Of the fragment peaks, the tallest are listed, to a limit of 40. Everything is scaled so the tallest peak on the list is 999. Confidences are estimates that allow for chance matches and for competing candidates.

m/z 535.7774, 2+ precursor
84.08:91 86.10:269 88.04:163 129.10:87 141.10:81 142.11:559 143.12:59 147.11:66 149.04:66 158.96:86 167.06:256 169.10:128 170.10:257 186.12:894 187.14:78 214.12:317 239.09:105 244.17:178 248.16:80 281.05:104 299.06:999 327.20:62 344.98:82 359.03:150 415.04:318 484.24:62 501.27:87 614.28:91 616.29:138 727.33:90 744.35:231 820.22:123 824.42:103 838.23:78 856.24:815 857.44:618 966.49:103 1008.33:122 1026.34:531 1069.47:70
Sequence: NVLQDQEPK (0.99)
Mods: none
Formula: C45H75N13O17
Monoisotopic mass: 1069.5404 Da
Precursor error: -0.1 ppm
Matched intensity: 38%
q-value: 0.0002
Protein match: Uncharacterized protein (NVIE_023940, A0A060HNA3)
Taxon: Nitrososphaera viennensis
Annotation:
mz,ion
84.08,imm(K-NH3)
86.10,imm(L/I)
88.04,imm(D)
129.10,y1-H2O+
147.11,y1+
186.12,a2+
214.12,b2+
244.17,y2+
327.20,b3+
484.24,y4-NH3+
501.27,y4+
616.29,y5+
727.33,y6-NH3+
744.35,y6+
857.44,y7+

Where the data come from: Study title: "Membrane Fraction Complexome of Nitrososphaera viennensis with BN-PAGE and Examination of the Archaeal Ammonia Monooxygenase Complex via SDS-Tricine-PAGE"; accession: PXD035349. Sample source (organism): Nitrososphaera viennensis EN76. Sample details: strain: EN76; material: membrane fraction; medium: freshwater medium with ammonium chloride and pyruvate; setting: continuous bioreactor culture; extract: n-dodecyl-beta-D-maltoside solubilised membrane proteins, gel bands. The protein sample was treated with trypsin for digestion. Acquisition instrument: Q Exactive HF. The software merged each recognised isotope cluster into one peak at charge 1.